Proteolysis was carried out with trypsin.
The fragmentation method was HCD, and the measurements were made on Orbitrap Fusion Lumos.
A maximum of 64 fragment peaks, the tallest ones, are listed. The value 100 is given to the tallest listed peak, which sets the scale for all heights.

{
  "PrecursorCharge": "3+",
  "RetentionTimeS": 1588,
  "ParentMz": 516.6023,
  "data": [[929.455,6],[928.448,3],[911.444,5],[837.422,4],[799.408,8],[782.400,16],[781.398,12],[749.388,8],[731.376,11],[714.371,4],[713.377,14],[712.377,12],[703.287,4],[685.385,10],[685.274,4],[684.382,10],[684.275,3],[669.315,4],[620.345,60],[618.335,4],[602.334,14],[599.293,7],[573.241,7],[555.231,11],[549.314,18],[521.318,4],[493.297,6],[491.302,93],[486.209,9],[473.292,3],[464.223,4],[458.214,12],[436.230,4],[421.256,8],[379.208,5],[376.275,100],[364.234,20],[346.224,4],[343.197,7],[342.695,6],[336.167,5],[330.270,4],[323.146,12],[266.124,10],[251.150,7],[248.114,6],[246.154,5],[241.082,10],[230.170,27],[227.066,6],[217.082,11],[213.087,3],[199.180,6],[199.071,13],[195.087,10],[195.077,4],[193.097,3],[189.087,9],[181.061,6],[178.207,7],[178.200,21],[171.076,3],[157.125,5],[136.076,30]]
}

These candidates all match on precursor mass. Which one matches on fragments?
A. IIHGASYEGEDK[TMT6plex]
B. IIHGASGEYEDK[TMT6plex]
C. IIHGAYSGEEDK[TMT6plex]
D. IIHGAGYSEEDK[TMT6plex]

D.

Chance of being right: 99%
Labelled peaks: immonium Y at 136.076 | internal-SE-CO at 189.087 | internal-HG at 195.087 | internal-SE-H2O at 199.071 | a2 at 199.180 | internal-SE at 217.082 | whole tag at 230.170 | y2++ at 246.154 | internal-IH at 251.150 | internal-HGA at 266.124 | internal-HGAG at 323.146 | b3-H2O at 346.224 | b3 at 364.234 | y1 at 376.275 | internal-IHGA at 379.208 | b4 at 421.256 | y2-H2O at 473.292 | y2 at 491.302 | a6 at 521.318 | b6 at 549.314 | y3-H2O at 602.334 | y3 at 620.345 | a7 at 684.382 | b7 at 712.377 | y4-H2O at 731.376 | y4 at 749.388 | b8-H2O at 781.398 | b8 at 799.408 | b9 at 928.448